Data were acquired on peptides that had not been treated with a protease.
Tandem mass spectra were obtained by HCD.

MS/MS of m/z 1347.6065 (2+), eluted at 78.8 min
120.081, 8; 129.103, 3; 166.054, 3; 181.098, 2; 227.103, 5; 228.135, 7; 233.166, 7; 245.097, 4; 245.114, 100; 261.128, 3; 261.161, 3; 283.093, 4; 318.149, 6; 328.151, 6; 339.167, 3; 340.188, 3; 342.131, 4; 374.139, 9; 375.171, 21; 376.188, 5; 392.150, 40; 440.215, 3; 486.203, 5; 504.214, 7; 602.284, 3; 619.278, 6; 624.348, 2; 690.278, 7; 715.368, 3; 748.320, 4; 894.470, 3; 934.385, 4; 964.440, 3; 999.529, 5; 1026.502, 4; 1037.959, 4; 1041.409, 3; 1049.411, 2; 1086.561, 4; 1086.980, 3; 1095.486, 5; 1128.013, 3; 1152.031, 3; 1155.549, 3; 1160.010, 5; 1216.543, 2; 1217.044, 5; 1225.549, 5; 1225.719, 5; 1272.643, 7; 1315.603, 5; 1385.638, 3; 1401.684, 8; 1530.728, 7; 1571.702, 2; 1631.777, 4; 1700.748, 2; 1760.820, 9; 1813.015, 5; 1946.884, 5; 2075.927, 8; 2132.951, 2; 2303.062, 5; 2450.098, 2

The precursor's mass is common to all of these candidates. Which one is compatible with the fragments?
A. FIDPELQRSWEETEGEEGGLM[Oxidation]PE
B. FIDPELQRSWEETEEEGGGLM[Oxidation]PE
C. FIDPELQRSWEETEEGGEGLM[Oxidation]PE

Final answer: A, FIDPELQRSWEETEGEEGGLM[Oxidation]PE.

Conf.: 0.99
Annotated peaks: 245.114 = y2, 392.150 = y3, 619.278 = y6, 748.320 = y7, 934.385 = y9, 1160.010 = y20²⁺, 261.161 = b2, 376.188 = b3, 602.284 = b5, 715.368 = b6, 999.529 = b8, 1086.561 = b9, 1272.643 = b10, 1401.684 = b11, 1530.728 = b12, 1631.777 = b13, 1760.820 = b14, 1946.884 = b16, 2075.927 = b17, 2132.951 = b18, 1095.486 = b19²⁺, 2303.062 = b20, 1152.031 = b20²⁺, 2450.098 = b21, 1225.549 = b21²⁺, 227.103 = y2-H2O, 328.151 = y3-CH4SO, 374.139 = y3-H2O, 1037.959 = y18-H2O²⁺, 1128.013 = y20-CH4SO²⁺, 1086.980 = b19-NH3²⁺, 1216.543 = b21-H2O²⁺, 1217.044 = b21-NH3²⁺, 233.166 = a2, 1315.603 = parent-CH4SO²⁺, 228.135 = internal GGL, 245.097 = internal M[Oxidation]P, 261.128 = internal LM[Oxidation], 318.149 = internal GLM[Oxidation], 340.188 = internal PEL, 342.131 = internal DPE, 375.171 = internal GGLM[Oxidation], 624.348 = internal PELQR, 120.081 = imm F